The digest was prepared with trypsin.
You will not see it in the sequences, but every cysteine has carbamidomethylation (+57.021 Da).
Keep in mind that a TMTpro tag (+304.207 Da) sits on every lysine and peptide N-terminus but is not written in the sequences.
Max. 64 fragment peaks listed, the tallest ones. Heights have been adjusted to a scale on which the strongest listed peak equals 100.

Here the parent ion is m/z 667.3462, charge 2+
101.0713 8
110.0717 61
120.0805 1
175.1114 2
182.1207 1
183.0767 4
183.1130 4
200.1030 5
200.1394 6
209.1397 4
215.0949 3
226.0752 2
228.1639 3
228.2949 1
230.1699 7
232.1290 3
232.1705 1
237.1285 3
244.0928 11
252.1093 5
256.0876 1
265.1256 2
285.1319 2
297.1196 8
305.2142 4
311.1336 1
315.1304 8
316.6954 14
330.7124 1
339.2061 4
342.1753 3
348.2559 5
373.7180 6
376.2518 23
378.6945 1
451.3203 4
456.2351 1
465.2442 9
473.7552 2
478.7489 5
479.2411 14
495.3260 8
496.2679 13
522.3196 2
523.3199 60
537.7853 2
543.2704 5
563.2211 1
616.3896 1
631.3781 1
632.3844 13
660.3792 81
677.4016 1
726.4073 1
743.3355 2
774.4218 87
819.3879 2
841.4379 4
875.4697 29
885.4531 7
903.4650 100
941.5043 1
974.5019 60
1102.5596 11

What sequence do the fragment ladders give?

The uncharged mass of the precursor at m/z 667.3462 (2+) is 1332.678 Da.

b ions, from the N-terminus, starting at a proton (1.007):
b1 376.2518: +375.2445 = A with the terminal +304.21
b2 523.3199: +147.0681 = F
b3 660.3792: +137.0593 = H
b4 774.4218: +114.0426 = N
b5 903.4650: +129.0432 = E
b6 974.5019: +71.0369 = A
b7 1102.5596: +128.0577 = Q
Interval from the last b ion to the full peptide (MH+ less H2O): 213.11 = a gap (could be G + R, or N + V, in either order)

From these steps alone: AFHNEAQ(213.11 Da).

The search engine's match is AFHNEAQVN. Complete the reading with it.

- VN: calculated 213.111, observed 213.11
Peptide mass: 1332.675 Da (calculated).

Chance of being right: 95%
Ion assignments: y2 = 232.1290; b1 = 376.2518; b2 = 523.3199; b3 = 660.3792; b4 = 774.4218; b5 = 903.4650; b6 = 974.5019; b7 = 1102.5596; y3-H2O = 342.1753; b5-H2O = 885.4531; b6-H2O²⁺ = 478.7489; b6-NH3²⁺ = 479.2411; b7-NH3²⁺ = 543.2704; a1 = 348.2559; a2 = 495.3260; a3 = 632.3844; a5 = 875.4697; int. AQ = 200.1030; int. NE = 244.0928; int. HN = 252.1093; int. NEA-H2O = 297.1196; int. NEA = 315.1304; Imm-Q = 101.0713; Imm-H = 110.0717; Imm-F = 120.0805; tag ion = 305.2142